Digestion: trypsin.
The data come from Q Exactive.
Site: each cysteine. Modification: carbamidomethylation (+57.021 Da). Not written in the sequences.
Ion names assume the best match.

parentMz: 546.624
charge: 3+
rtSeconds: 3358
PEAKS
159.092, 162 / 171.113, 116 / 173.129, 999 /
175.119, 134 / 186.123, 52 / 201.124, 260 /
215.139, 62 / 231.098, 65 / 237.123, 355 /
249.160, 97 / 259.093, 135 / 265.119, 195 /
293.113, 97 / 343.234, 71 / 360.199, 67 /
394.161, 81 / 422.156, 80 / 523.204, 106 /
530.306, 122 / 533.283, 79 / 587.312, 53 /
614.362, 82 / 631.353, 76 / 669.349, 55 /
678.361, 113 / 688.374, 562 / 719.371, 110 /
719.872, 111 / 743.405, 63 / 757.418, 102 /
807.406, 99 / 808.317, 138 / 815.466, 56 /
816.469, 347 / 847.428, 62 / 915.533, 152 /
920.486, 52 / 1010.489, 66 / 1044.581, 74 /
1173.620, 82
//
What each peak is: internal GL at 171.113, a2 at 173.129, y1 at 175.119, internal KG at 186.123, b2 at 201.124, internal LT at 215.139, internal EQ(+0.98)-CO at 231.098, internal TY-CO at 237.123, internal EQ(+0.98) at 259.093, internal TY at 265.119, internal YE at 293.113, y3 at 360.199, internal TYE at 394.161, internal YEQ(+0.98) at 422.156, internal TYEQ(+0.98) at 523.204, y5 at 530.306, y11++ at 587.312, y6 at 631.353, y7 at 688.374, y13++ at 719.371, y13++ isotope at 719.872, y8 at 816.469, y9 at 915.533, y10 at 1044.581, y11 at 1173.620
Plausible peptides:
1. SLTYEQ(+0.98)VKGTGLANR	confident
Mods: deamidation on Q6
Chemical formula: C70H116N20O25
Backbone bonds with an ion: 10 of 14
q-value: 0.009
Precursor neutral mass: 1636.850 Da